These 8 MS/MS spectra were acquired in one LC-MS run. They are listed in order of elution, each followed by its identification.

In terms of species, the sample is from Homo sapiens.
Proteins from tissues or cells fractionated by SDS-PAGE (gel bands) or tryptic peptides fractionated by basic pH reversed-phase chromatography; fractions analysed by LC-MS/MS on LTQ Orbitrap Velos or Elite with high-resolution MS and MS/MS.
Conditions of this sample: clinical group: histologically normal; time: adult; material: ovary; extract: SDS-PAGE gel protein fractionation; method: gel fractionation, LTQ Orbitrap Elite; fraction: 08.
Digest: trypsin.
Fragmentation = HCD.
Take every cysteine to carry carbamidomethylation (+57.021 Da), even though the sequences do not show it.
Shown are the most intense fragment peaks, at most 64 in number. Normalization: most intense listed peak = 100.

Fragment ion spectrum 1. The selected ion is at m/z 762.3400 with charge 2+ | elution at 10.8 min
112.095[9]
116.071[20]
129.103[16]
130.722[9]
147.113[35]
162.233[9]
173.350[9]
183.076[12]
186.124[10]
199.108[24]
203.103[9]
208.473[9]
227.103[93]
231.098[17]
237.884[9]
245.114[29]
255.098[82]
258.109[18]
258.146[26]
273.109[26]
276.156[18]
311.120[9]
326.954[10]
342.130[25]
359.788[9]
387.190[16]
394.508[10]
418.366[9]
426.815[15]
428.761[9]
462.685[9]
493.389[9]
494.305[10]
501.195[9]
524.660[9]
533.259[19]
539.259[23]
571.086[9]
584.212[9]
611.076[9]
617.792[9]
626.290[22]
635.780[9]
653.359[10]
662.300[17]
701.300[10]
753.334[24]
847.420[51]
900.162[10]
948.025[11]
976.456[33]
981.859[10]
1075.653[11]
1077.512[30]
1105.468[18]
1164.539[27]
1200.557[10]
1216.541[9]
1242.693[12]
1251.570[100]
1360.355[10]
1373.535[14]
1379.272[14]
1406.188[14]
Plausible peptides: {"[+42.0106]-TESSTEGKEQEEK": "99%"}
Modifications: acetylation on the N-terminus
Neutral mass: 1522.665 Da
Fragment ions:
147.113 y1
276.156 y2
533.259 y4
662.300 y5
847.420 y7
976.456 y8
1077.512 y9
539.259 y9²⁺
1164.539 y10
1251.570 y11
626.290 y11²⁺
273.109 b2
129.103 y1-H2O
258.146 y2-H2O
387.190 y3-H2O
255.098 b2-H2O
342.130 b3-H2O
116.071 a1
245.114 a2
753.334 prec-H2O²⁺
186.124 int GK
203.103 int TE-CO
231.098 int TE
258.109 int EQ

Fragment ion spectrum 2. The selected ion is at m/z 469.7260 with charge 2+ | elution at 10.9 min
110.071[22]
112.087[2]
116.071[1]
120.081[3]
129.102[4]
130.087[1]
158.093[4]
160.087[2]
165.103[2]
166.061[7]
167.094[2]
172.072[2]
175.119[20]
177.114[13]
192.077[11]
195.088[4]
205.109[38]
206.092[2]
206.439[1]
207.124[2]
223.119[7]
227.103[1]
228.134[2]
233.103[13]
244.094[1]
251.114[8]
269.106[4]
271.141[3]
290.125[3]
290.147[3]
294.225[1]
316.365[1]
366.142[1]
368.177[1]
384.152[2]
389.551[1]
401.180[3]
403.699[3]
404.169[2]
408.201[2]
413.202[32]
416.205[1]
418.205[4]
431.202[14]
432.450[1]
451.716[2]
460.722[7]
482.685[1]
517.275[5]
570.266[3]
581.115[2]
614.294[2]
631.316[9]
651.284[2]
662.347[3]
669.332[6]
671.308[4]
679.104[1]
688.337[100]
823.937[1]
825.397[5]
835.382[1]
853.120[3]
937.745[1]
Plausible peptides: {"[+42.0106]-AHGNVQDR": "99%"}
Modifications: acetylation on the N-terminus
Neutral mass: 937.437 Da
Fragment ions:
175.119 y1
290.147 y2
418.205 y3
517.275 y4
631.316 y5
688.337 y6
825.397 y7
413.202 y7²⁺
251.114 b2
158.093 y1-NH3
401.180 y3-NH3
614.294 y5-NH3
671.308 y6-NH3
233.103 b2-H2O
290.125 b3-H2O
404.169 b4-H2O
223.119 a2
460.722 prec-H2O²⁺
167.094 int HG-CO
172.072 int GN
195.088 int HG
228.134 int VQ
244.094 int QD
271.141 int GNV
408.201 int HGNV
110.071 Imm-H
112.087 Imm-R-NH3

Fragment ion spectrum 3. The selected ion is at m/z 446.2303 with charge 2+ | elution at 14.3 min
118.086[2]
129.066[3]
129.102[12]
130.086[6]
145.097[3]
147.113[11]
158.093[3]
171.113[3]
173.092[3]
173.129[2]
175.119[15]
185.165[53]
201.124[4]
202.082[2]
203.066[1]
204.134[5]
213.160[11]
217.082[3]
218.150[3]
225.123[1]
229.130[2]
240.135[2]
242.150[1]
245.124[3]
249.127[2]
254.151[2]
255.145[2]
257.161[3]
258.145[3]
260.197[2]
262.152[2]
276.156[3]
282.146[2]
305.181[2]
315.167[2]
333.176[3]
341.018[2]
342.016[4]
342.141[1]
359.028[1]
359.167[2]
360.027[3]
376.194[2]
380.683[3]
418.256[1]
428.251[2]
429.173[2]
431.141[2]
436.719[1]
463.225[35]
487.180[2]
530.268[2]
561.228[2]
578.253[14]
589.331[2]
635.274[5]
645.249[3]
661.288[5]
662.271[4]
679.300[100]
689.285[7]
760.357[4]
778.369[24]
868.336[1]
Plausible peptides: {"IVTDSNSR": "99%"}
Modifications: none
Neutral mass: 890.446 Da
Fragment ions:
175.119 y1
262.152 y2
376.194 y3
463.225 y4
578.253 y5
679.300 y6
778.369 y7
213.160 b2
158.093 y1-NH3
245.124 y2-NH3
359.167 y3-NH3
561.228 y5-NH3
661.288 y6-H2O
662.271 y6-NH3
760.357 y7-H2O
380.683 y7-H2O²⁺
185.165 a2
173.129 int VT-CO
201.124 int VT
202.082 int SN
203.066 int DS
217.082 int TD

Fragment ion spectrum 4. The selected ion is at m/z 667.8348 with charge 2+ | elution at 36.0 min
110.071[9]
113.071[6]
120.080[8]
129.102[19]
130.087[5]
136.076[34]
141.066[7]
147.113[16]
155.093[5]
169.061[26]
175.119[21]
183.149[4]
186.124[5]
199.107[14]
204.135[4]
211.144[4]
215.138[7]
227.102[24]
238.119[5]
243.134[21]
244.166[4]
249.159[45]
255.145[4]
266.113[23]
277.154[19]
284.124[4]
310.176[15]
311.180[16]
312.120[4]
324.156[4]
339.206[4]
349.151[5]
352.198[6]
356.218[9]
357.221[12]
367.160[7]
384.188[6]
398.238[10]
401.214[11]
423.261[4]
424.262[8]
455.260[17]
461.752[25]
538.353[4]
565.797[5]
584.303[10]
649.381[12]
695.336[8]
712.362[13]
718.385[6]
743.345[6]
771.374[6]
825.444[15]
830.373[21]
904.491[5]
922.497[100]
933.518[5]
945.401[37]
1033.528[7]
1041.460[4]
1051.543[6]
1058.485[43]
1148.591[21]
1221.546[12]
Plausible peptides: {"[+42.0106]-SGPEPLQEGPGPK": "99%"}
Modifications: acetylation on the N-terminus
Neutral mass: 1333.655 Da
Fragment ions:
147.113 y1
244.166 y2
398.238 y4
455.260 y5
584.303 y6
712.362 y7
825.444 y8
922.497 y9
461.752 y9²⁺
1051.543 y10
1148.591 y11
284.124 b3
129.102 y1-H2O
130.087 y1-NH3
695.336 y7-NH3
904.491 y9-H2O
1033.528 y10-H2O
565.797 y11-H2O²⁺
169.061 b2-H2O
266.113 b3-H2O
324.156 int PEP

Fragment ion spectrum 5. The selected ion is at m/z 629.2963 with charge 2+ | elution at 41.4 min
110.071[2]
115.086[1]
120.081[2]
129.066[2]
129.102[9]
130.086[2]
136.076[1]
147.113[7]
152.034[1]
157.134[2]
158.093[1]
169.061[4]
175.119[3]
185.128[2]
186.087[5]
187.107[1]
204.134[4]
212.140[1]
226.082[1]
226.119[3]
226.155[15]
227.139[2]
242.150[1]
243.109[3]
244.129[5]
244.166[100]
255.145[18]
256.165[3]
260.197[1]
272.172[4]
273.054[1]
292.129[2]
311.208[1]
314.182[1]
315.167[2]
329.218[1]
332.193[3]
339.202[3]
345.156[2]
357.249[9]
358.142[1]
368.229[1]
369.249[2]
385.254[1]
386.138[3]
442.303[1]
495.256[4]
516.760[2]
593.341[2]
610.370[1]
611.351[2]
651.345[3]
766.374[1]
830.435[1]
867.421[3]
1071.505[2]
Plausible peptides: {"GQGFTDGVYQGK isolated at M+1": "90%"}
Modifications: none
Neutral mass: 1256.578 Da (M+1 peak)
Fragment ions:
147.113 y1
204.134 y2
332.193 y3
495.256 y4
651.345 y6
766.374 y7
867.421 y8
1071.505 y10
186.087 b2
243.109 b3
129.102 y1-H2O
130.086 y1-NH3
187.107 y2-NH3
314.182 y3-H2O
315.167 y3-NH3
169.061 b2-NH3
226.082 b3-NH3
158.093 a2
120.081 Imm-F
136.076 Imm-Y

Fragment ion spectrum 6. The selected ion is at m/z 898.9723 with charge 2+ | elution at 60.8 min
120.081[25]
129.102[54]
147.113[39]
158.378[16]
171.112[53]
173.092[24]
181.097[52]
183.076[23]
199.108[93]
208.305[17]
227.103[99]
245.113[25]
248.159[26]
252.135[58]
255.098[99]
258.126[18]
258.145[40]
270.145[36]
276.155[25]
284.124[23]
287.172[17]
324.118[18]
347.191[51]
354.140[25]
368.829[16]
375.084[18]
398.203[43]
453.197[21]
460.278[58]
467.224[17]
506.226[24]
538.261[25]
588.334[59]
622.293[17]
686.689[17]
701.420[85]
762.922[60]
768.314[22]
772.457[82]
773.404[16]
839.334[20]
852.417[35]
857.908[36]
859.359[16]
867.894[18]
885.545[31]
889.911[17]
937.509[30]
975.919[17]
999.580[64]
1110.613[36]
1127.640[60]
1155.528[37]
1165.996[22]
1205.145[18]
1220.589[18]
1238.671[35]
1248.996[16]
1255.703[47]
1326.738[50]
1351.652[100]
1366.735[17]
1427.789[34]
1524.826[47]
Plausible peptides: {"[+42.0106]-TEPTAQQNLALQLAEK": "99%"}
Modifications: acetylation on the N-terminus
Neutral mass: 1795.930 Da
Fragment ions:
147.113 y1
276.155 y2
347.191 y3
460.278 y4
588.334 y5
701.420 y6
772.457 y7
885.545 y8
999.580 y9
1127.640 y10
1255.703 y11
1326.738 y12
1427.789 y13
1524.826 y14
762.922 y14²⁺
129.102 y1-H2O
258.145 y2-H2O
1110.613 y10-NH3
1238.671 y11-NH3
255.098 b2-H2O
453.197 b4-H2O
245.113 a2
171.112 int PT-CO
173.092 int TA
181.097 int PT-H2O
199.108 int PT
227.103 int EP
252.135 int PTA-H2O
270.145 int PTA
398.203 int PTAQ

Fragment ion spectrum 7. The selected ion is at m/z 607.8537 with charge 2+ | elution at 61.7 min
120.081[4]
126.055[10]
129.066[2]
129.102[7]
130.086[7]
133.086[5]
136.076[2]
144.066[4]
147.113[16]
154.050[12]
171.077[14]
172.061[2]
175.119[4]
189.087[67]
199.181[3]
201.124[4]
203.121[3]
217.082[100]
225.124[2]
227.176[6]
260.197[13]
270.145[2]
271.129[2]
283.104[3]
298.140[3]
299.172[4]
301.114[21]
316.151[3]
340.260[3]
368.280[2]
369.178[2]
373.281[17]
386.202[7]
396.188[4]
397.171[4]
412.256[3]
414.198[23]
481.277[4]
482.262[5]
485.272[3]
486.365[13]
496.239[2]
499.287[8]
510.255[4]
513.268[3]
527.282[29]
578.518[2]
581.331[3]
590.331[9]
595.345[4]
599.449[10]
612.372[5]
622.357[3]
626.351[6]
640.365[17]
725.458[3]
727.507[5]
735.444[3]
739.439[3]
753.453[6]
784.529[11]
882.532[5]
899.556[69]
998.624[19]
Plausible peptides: {"SEVN[+0.9840]GQIILLK": "99%"}
Modifications: deamidation on N4
Neutral mass: 1213.693 Da
Fragment ions:
147.113 y1
260.197 y2
373.281 y3
486.365 y4
599.449 y5
727.507 y6
784.529 y7
899.556 y8
998.624 y9
217.082 b2
316.151 b3
129.102 y1-H2O
130.086 y1-NH3
882.532 y8-NH3
298.140 b3-H2O
189.087 a2
199.181 int II-CO
227.176 int II
299.172 int GQI
301.114 int N[+0.9840]GQ
340.260 int IIL
412.256 int GQII
414.198 int N[+0.9840]GQI

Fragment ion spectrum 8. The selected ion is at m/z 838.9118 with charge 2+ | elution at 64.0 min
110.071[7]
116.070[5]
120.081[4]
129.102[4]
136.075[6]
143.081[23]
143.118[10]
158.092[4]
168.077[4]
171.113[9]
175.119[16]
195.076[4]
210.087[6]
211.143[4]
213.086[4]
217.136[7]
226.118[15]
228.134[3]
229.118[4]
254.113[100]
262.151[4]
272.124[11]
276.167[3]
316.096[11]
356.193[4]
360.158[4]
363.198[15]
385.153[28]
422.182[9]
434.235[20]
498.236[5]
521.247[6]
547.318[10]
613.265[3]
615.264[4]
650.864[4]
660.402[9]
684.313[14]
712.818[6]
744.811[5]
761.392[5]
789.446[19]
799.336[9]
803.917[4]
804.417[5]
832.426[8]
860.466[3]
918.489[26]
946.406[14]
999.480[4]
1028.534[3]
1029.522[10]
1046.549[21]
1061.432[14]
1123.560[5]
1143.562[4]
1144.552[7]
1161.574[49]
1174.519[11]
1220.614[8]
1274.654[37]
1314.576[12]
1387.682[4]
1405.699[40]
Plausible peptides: {"[+42.0106]-TQMLDQEELLASTR": "99%"}
Modifications: acetylation on the N-terminus
Neutral mass: 1675.809 Da
Fragment ions:
175.119 y1
276.167 y2
363.198 y3
434.235 y4
547.318 y5
660.402 y6
789.446 y7
918.489 y8
1046.549 y9
1161.574 y10
1274.654 y11
1405.699 y12
272.124 b2
158.092 y1-NH3
1028.534 y9-H2O
1029.522 y9-NH3
1143.562 y10-H2O
1144.552 y10-NH3
1387.682 y12-H2O
254.113 b2-H2O
385.153 b3-H2O
498.236 b4-H2O
613.265 b5-H2O
116.070 a1
229.118 int LD
360.158 int MLD